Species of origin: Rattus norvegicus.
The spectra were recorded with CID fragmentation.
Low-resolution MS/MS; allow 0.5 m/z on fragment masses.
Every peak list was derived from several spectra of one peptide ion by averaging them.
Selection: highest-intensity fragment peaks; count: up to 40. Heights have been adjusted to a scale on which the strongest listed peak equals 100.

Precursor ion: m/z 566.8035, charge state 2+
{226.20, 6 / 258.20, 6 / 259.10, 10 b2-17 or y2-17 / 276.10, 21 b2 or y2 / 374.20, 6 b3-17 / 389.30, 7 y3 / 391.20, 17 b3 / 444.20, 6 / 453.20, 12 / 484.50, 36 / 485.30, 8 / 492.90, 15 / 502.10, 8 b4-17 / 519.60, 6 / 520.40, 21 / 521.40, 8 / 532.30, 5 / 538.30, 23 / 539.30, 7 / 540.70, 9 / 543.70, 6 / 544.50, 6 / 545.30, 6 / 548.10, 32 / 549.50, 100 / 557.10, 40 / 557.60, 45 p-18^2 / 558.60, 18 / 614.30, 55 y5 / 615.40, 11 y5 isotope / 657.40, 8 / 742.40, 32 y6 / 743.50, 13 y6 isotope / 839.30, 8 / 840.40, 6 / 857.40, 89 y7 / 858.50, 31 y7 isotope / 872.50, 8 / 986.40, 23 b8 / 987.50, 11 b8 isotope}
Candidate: FQDKPQLEK - secure, 99%
Monoisotopic mass: 1131.5924 Da
Explained intensity: 48%
Source protein: Beta-hexosaminidase subunit beta (Hexb, Q6AXR4)
Location: 96-104
Species: Rattus norvegicus